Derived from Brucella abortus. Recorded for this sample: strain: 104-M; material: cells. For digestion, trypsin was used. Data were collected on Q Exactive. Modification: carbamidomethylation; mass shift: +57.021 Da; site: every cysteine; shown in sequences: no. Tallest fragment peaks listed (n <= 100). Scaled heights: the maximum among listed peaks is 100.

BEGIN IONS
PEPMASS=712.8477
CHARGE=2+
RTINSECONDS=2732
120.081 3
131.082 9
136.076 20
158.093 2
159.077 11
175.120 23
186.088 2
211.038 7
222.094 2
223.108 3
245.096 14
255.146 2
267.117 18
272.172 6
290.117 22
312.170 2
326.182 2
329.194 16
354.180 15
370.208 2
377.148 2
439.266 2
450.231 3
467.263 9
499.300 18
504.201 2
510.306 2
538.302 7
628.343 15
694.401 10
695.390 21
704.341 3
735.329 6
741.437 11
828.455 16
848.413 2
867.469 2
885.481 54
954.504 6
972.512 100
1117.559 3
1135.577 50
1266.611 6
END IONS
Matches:
- SAMYSGSIEGIGPR, probability 99%
Calculated mass: 1423.6766 Da
Precursor error: +3.0 ppm
Matched intensity: 73%
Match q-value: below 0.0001
From protein: tRNA uridine 5-carboxymethylaminomethyl modification enzyme MnmG (mnmG, Q57AJ7)
Measured neutral mass: 1423.681 Da
Fragment matches: 175.120 is y1, 272.172 is y2, 329.194 is y3, 499.300 is y5, 628.343 is y6, 828.455 is y8, 885.481 is y9, 972.512 is y10, 1135.577 is y11, 1266.611 is y12, 159.077 is b2, 290.117 is b3, 158.093 is y1-NH3, 255.146 is y2-NH3, 312.170 is y3-NH3, 867.469 is y9-H2O, 954.504 is y10-H2O, 1117.559 is y11-H2O, 131.082 is a2, 704.341 is p-NH3²⁺, 136.076 is immonium Y